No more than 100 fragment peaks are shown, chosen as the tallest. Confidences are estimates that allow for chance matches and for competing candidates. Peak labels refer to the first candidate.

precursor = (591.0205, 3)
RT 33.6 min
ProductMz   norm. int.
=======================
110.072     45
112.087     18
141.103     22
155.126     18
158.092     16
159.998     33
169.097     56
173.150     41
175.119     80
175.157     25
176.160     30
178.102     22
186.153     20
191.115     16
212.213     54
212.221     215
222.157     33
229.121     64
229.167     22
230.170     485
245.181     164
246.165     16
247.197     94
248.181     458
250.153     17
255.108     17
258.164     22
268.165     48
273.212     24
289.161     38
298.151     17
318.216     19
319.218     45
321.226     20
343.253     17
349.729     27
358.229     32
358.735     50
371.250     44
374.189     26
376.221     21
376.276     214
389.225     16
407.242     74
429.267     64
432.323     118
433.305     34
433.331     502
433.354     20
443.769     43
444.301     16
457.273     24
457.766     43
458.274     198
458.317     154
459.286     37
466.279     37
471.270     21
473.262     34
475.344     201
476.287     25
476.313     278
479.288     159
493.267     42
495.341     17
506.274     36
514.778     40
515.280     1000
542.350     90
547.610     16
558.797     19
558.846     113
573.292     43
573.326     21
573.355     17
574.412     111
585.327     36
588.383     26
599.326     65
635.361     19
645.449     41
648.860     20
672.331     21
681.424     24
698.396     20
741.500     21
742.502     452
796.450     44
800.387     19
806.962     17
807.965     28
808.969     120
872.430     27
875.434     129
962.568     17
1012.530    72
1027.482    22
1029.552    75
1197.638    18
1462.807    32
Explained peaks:
515.280: b7++
230.170: cleaved tag
742.502: y5+
376.276: y1+
475.344: y2+
458.317: y2-NH3+
574.412: y3+
542.350: b3+
1029.552: b7+
407.242: b5++
1012.530: b7-NH3+
599.326: b9++
429.267: b2+
268.165: int PAV
796.450: b5-NH3+
457.766: b6++
645.449: y4+
506.274: b7-H2O++
358.229: b1+
349.729: b4++
681.424: b4-NH3+
698.396: b11++
648.860: b10++
1197.638: b9+
112.087: imm R-NH3
Suggested sequence: [+229.1629]-QALRDTDPAVVK[+229.1629], very high
PTMs: a TMT 6/10/11-plex tag on the N-terminus and a TMT 6/10/11-plex tag on K12
Calculated mass: 1770.0405 Da
Precursor mass error: -0.5 ppm
Intensity explained: 44%
Bond coverage: 11 of 11
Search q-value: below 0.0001

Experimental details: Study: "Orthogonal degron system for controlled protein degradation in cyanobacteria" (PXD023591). Material from Synechococcus elongatus PCC 7942 = FACHB-805 was analysed. Sample details: strain: PCC 7942; method: TMT labelling, nanoLC-MS/MS Q Exactive HF-X, HCD DDA; mixed conditions: uninduced, 2 h induced, 4 h induced degron system (3 replicates each). The protease here was trypsin.